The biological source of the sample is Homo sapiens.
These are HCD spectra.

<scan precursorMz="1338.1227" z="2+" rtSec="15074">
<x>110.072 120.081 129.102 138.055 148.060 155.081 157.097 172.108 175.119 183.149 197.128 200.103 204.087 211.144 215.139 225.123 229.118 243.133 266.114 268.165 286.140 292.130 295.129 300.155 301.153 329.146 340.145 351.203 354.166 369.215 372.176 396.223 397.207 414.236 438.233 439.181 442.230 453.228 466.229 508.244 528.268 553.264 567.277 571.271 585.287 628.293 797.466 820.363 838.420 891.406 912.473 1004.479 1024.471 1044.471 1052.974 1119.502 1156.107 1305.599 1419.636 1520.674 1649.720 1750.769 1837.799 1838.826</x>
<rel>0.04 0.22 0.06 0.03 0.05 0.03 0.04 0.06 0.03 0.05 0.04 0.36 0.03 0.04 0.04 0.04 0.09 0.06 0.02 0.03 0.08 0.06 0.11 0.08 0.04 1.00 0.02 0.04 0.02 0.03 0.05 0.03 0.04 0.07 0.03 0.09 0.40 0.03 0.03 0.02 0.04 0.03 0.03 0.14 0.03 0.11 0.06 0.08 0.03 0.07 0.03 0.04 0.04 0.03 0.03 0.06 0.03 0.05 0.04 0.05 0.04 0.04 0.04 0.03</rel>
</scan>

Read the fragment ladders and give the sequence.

The precursor m/z of 1338.1227 at charge 2+ translates to a neutral mass of 2674.231 Da.

Series: y; read from: C-terminus; start: water plus a proton (19.018):
y1 148.060: +129.042 = E
y2 295.129: +147.069 = F
y4 439.181: +144.052 = a gap (could be G + S, in either order)
y? 820.363: +381.182 = an unresolved gap
y? 891.406: +71.043 = A
y? 1004.479: +113.073 = L/I
y? 1119.502: +115.023 = D
y? 1305.599: +186.097 = W
y? 1419.636: +114.037 = N
y? 1520.674: +101.038 = T
y? 1649.720: +129.046 = E
y? 1750.769: +101.049 = T
y? 1837.799: +87.030 = S
Mass difference, last y ion to MH+: 837.44 = an unresolved gap

b series read N-terminus first; origin at a proton (1.007):
b2 200.103: +199.096 = a gap (could be A + Q, in either order)
b3 329.146: +129.043 = E
b4 442.230: +113.084 = L/I
b5 571.271: +129.041 = E
b6 628.293: +57.022 = G
b8 838.420: +210.127 = a gap (could be L/I + P, in either order)

Result: <gap 199.096>ELEG<gap 210.127>STETNWDLA<gap 381.182><gap 144.052>FE, incomplete where a mass is shown. Leu and Ile weigh the same, so both are written L.

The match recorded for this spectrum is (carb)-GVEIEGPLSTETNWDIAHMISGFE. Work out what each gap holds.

199.096: (carb)-GV, 199.096 by calculation
210.127: PL, 210.137 by calculation
381.182: HMI, 381.183 by calculation
144.052: SG, 144.053 by calculation
The whole peptide comes to 2674.222 Da, against 2674.231 measured.

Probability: 99%
Fragment assignments:
imm. H 110.07
imm. F 120.08
y1 148.06
internal GP 155.08
a2 172.11
internal PL-CO 183.15
b2 200.10
internal PL 211.14
internal EI-CO 215.14
internal EI-H2O 225.12
internal VE 229.12
internal EI 243.13
internal GPL 268.17
internal SGF 292.13
y2 295.13
internal IEG 300.16
a3 301.15
b3 329.15
internal AHM 340.15
internal EIE-H2O 354.17
internal EIE 372.18
internal IEGP 397.21
a4 414.24
y4 439.18
b4 442.23
internal IAHM 453.23
internal PLSTE 528.27
b5-H2O 553.26
b5 571.27
b6 628.29
y7 820.36
b8 838.42
y8 891.41
y9 1004.48
y18++ 1024.47
y19-NH3++ 1044.47
y19++ 1052.97
y10 1119.50
y11 1305.60
y12 1419.64
y13 1520.67
y14 1649.72
y15 1750.77
y16 1837.80
b17-NH3 1838.83